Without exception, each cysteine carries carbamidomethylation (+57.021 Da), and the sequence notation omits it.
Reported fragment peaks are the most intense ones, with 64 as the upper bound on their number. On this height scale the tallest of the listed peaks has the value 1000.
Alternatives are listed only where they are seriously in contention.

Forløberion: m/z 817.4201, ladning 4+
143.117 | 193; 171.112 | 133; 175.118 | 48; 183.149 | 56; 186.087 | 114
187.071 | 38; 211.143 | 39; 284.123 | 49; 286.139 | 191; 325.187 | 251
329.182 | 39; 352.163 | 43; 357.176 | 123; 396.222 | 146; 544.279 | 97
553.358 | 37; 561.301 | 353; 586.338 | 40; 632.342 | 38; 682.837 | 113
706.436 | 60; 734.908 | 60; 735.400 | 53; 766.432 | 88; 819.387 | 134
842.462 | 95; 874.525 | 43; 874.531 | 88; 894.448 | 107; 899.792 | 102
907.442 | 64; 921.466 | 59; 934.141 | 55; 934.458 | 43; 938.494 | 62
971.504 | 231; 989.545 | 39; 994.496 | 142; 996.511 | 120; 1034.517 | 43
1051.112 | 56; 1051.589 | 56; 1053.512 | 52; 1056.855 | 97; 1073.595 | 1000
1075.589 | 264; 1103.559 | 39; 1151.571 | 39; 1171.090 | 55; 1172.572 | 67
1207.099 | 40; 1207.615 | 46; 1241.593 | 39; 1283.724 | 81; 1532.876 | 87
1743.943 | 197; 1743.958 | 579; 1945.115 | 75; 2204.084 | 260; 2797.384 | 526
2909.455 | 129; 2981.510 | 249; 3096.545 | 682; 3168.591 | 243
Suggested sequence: VADALTNAVAHVDDMPN(deam)ALSALSDLHAHKLR (very likely, 85%)
Modified residues: deamidation on N17; Intensity explained: 36%; Bonds covered: 12 of 30; Protein: Hemoglobin subunit alpha (HBA1, P69905); Protein positions: 63-93; Taxon: Homo sapiens; Residues whose order the peaks leave open: V1-A2, T6-A10, V12-M15, P16-N17, A18-S23, L25-A27, H28-L30
Fragment annotation: 143.117 [a2], 171.112 [b2], 175.118 [y1], 284.123 [PN(deam)A internal], 286.139 [b3], 329.182 [a4], 357.176 [b4], 553.358 [y4], 586.338 [y10-H2O^2], 766.432 [y14^2], 874.531 [y7], 989.545 [y8], 994.496 [y28^3], 1171.090 [y21^2], 1743.943 [y16], 2204.084 [y20], 2797.384 [y26], 2981.510 [y28], 3096.545 [y29]

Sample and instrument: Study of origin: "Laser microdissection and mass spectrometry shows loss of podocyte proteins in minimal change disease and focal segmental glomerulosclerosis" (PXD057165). The material is from Homo sapiens. Sample conditions: material: kidney glomeruli (laser-microdissected, FFPE biopsy); clinical group: membranous nephropathy. Protease: trypsin. The data come from Q Exactive.